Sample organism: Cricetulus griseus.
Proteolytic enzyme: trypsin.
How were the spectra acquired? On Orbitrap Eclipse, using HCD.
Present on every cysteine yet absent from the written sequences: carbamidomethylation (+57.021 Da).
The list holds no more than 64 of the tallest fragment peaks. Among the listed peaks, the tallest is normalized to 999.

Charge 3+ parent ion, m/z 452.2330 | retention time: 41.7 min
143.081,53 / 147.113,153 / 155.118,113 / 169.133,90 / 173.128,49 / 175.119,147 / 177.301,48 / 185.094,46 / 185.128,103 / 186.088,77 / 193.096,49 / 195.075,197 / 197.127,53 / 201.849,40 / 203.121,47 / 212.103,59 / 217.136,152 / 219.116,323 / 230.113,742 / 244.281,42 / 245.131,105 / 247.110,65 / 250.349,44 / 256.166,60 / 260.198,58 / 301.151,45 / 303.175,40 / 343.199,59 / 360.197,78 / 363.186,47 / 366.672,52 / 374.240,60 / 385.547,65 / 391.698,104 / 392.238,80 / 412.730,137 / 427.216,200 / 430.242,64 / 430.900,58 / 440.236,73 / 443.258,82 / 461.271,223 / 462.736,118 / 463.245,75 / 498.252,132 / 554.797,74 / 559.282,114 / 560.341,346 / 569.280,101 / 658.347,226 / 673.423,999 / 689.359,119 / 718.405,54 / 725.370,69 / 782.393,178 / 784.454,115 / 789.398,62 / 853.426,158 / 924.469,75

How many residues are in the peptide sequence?
It contains 13 residues.

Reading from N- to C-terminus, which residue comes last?
Arginine [R].

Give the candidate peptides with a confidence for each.
1) M[+15.9949]VLAAAGGVEHQR	almost certain, 99%

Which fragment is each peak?
175.119 is y1 | 186.088 is int. AGG | 219.116 is a2 | 247.110 is b2 | 256.166 is int. LAA | 303.175 is y2 | 360.197 is b3 | 363.186 is y6^2+ | 391.698 is y7^2+ | 427.216 is y8^2+ | 430.900 is p-CH4SO^3+ | 440.236 is y3 | 462.736 is y9^2+ | 498.252 is y10^2+ | 554.797 is y11^2+ | 569.280 is y4 | 725.370 is y6 | 782.393 is y7 | 853.426 is y8 | 924.469 is y9

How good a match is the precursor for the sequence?
Theoretical m/z 452.2347; mass error -3.8 ppm.

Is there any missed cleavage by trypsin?
No missed cleavages.